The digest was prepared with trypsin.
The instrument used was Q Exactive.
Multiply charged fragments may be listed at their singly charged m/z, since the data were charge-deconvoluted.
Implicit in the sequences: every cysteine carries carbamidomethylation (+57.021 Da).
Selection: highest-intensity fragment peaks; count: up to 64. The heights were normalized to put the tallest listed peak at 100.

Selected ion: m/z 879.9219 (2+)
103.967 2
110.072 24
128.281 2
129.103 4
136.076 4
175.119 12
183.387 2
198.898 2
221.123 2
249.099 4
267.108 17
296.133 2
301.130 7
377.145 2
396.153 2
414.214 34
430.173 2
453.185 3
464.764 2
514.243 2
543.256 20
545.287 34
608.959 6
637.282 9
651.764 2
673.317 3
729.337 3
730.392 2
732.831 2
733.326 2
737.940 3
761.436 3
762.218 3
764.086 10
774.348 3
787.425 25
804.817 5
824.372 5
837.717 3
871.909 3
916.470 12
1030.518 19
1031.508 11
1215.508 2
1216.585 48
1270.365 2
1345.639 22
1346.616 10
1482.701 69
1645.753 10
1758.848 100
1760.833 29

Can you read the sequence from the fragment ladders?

With m/z 879.9219 and charge 2+, the precursor has a neutral mass of 1757.829 Da.

y series | from C-terminus | start H2O + H+ (19.018):
y1 175.119: +156.101 = R
y(n) 545.287: +370.168 = a stretch of undetermined residues
y(n) 730.392: +185.105 = a gap that could be G + K
y(n) 787.425: +57.033 = G
y(n) 916.470: +129.045 = E
y(n) 1030.518: +114.048 = N
y(n) 1216.585: +186.067 = W
y(n) 1345.639: +129.054 = E
y(n) 1482.701: +137.062 = H
y(n) 1645.753: +163.052 = Y
Step from the last y ion to MH+: 113.08 = L/I

b ions: N-terminus first, starting mass one proton (1.007):
b(n) 414.214: +413.207 = a stretch of undetermined residues
b(n) 543.256: +129.042 = E
b(n) 729.337: +186.081 = W

Result: LYHEWNEG[185.105][370.168]R, incomplete where a mass is shown. Read L as L or I.

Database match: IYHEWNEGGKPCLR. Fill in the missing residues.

185.105 = GK (calculated 185.116)
370.168 = PC(cam)L (calculated 370.167)
Whole peptide: calculated 1757.831 Da, measured 1757.829.

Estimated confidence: 99%
Peak assignments: 175.12 [y1], 545.29 [y4], 730.39 [y6], 787.43 [y7], 916.47 [y8], 1030.52 [y9], 1216.59 [y10], 1345.64 [y11], 673.32 [y11++], 1482.70 [y12], 1645.75 [y13], 414.21 [b3], 543.26 [b4], 729.34 [b5], 733.33 [y12-NH3++], 1758.85 [prec], 249.10 [HE-H2O internal], 267.11 [HE internal], 301.13 [YH internal], 430.17 [YHE internal], 453.19 [HEW internal], 110.07 [immonium H], 136.08 [immonium Y]